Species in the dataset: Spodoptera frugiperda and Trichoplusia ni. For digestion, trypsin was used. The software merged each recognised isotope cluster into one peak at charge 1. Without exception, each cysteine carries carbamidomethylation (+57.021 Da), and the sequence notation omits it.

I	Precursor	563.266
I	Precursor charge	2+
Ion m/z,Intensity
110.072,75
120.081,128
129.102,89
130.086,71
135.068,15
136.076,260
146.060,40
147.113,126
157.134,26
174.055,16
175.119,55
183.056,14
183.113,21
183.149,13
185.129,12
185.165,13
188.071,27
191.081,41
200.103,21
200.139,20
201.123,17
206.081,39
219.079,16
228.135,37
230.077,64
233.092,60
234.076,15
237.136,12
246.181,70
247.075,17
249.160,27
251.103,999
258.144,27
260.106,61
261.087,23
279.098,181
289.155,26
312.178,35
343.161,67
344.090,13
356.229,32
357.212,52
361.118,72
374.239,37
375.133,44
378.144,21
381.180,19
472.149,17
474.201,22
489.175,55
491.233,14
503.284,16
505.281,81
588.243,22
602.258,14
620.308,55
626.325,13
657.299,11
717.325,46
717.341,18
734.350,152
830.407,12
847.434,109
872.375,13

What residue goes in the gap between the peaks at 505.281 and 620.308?
The difference is 115.027, which corresponds to aspartate (D), residue mass 115.027.

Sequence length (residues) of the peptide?
The peptide has 9 residues.

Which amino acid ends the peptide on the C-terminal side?
Lysine, written K.

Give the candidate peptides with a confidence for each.
DYLNDMQVK - 99%

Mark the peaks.
a2 (251.103), imm. Y (136.076), b2 (279.098), y6 (734.350), y1 (147.113), y7 (847.434), y1-H2O (129.102), y4 (505.281), int NDM (361.118), y1-NH3 (130.086), y2 (246.181), int LND (343.161), int ND (230.077), int MQ (260.106), int NDMQ (489.175), y5 (620.308), y3-NH3 (357.212), y6-NH3 (717.325), int DMQ (375.133), y3 (374.239), int LN (228.135), y3-H2O (356.229), b2-H2O (261.087), int LNDM (474.201), int LN-CO (200.139), int DM (247.075), int DM-CO (219.079), y7-NH3 (830.407)